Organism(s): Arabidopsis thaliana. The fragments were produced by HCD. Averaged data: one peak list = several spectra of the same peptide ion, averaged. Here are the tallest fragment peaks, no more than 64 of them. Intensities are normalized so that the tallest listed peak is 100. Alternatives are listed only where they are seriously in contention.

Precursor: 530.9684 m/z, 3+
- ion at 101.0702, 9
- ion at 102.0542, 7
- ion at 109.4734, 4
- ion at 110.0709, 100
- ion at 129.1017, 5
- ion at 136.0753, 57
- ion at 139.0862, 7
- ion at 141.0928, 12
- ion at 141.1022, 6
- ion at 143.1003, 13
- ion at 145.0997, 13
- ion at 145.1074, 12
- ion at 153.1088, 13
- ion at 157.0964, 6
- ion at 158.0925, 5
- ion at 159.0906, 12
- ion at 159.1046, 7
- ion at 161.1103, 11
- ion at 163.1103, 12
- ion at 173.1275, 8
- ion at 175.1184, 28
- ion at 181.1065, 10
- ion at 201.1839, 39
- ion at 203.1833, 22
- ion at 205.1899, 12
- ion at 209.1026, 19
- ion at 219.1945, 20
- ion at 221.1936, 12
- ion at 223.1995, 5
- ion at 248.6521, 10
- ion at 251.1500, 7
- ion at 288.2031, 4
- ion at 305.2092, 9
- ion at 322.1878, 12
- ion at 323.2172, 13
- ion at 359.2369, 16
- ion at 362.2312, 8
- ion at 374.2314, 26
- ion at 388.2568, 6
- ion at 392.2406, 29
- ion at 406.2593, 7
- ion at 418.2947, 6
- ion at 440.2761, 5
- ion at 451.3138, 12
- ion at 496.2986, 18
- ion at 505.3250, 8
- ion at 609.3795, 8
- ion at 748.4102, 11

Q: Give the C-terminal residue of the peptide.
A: Arginine (R)

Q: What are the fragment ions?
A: 175.1184 y1, 288.2031 y2, 359.2369 y3, 496.2986 y4, 248.6521 y4++, 609.3795 y5, 392.2406 b1, 505.3250 b2, 748.4102 b4, 158.0925 y1-NH3, 181.1065 internal HA-CO, 209.1026 internal HA, 251.1500 internal IH, 322.1878 internal IHA, 101.0702 Imm-Q, 110.0709 Imm-H, 136.0753 Imm-Y, 305.2092 whole tag

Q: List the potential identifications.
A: (itraq8)-SIQDAYIHAIR, 0.99

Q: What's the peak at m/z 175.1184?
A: m/z 175.1184 is identified as y1, representing the last residue (R), charge 1+.

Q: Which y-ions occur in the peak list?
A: y1, y2, y3, y4 and y5.